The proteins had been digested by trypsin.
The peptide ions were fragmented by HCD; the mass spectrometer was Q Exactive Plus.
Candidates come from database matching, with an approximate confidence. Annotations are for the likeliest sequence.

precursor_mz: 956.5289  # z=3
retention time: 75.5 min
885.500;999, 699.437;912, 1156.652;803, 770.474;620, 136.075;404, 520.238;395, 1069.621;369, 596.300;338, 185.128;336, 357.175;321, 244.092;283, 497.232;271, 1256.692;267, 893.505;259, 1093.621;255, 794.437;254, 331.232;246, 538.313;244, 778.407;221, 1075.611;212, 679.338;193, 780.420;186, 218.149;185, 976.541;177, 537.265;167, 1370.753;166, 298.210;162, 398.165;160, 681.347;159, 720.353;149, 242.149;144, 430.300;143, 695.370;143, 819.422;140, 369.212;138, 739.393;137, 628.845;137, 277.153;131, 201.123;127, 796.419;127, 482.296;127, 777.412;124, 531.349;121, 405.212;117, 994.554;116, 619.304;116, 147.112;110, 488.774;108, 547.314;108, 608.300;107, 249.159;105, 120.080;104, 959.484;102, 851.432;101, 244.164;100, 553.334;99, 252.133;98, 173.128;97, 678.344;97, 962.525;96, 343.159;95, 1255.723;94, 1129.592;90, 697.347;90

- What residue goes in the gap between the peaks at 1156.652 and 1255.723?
  Gap: 99.071 | Match: valine (V) | Residue mass: 99.068

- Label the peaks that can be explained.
  y1 +K 147.11 | y2 +A 218.15 | y3 +I 331.23 | y4 +V 430.30 | y5 +T 531.35 | y7 +PA 699.44 | y8 +A 770.47 | y9 +D 885.50 | y11 +LA 1069.62 | y12 +S 1156.65 | y13 +V 1255.72 | y14 +D 1370.75 | b2 +IA 185.13 | b3 +L 298.21 | b7 695.37 | b8 +V 794.44 | b9 +V 893.51 | b10 +T 994.55 | b11 +V 1093.62 | b12 +Y 1256.69 | y2-NH3 201.12 | b7-NH3 678.34 | b8-NH3 777.41 | b10-H2O 976.54 | b11-H2O 1075.61 | int LQ 242.15 | int QD 244.09 | int YL-CO 249.16 | int YL 277.15 | int QDV 343.16 | int LQD 357.18 | int PATV 369.21 | int PDNA 398.17 | int YLQ 405.21 | int PATVI 482.30 | int PDNAV 497.23 | int YLQD 520.24 | int PATVIA 553.33 | int PDNAVV 596.30 | imm. Y 136.08

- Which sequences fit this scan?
  IALPDNAVVTVYLQDVSLADAPATVIAK
Assignment confidence: 99%

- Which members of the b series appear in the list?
  b2, b3, b7, b8, b9, b10, b11 and b12.